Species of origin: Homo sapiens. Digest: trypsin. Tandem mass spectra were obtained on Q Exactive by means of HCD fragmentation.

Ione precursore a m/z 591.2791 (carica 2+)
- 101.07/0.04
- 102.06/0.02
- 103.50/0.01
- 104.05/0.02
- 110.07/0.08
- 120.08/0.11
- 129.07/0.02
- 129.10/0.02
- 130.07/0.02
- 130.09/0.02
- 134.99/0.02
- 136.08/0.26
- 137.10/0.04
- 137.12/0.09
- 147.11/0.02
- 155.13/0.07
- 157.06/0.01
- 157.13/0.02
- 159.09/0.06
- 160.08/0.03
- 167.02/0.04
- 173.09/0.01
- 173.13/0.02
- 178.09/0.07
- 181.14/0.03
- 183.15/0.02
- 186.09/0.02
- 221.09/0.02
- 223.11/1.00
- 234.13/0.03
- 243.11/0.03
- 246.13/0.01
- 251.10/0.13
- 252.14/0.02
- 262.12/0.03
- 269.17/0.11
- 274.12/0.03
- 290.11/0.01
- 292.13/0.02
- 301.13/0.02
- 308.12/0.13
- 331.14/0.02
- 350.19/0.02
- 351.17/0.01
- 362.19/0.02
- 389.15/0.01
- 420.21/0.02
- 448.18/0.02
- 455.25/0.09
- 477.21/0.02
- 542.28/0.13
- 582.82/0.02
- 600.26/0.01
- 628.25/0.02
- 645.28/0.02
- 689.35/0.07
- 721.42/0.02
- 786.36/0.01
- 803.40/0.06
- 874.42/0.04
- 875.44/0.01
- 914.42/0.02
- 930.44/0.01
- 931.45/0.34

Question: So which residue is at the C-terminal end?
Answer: It is lysine (K).

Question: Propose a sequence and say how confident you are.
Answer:
- SYGANFSWNK(+8.01), probability 99%

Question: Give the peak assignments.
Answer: 155.13 y1+ +K(+8.01); 269.17 y2+ +N; 455.25 y3+ +W; 542.28 y4+ +S; 689.35 y5+ +F; 803.40 y6+ +N; 931.45 y8+ +GA; 251.10 b2+ +SY; 308.12 b3+ +G; 137.12 y1-H2O+; 252.14 y2-NH3+; 786.36 y6-NH3+; 290.11 b3-H2O+; 223.11 a2+; 101.07 int. GA-CO; 129.07 int. GA; 186.09 int. AN; 221.09 int. YG; 243.11 int. GAN; 246.13 int. SW-CO; 262.12 int. NF; 274.12 int. SW; 292.13 int. YGA; 301.13 int. WN; 120.08 Imm-F; 136.08 Imm-Y; 159.09 Imm-W

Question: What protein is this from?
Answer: NADH dehydrogenase [ubiquinone] iron-sulfur protein 4, mitochondrial (NDUFS4, O43181), residues 159 to 168.

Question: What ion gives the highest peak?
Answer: m/z 223.11 is a2+: the first 2 residues (SY), charge 1+, minus CO.

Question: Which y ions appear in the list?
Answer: y1, y2, y3, y4, y5, y6 and y8.

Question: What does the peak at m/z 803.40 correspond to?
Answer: The m/z 803.40 peak is y6+, meaning the last 6 residues (NFSWNK), charge 1+.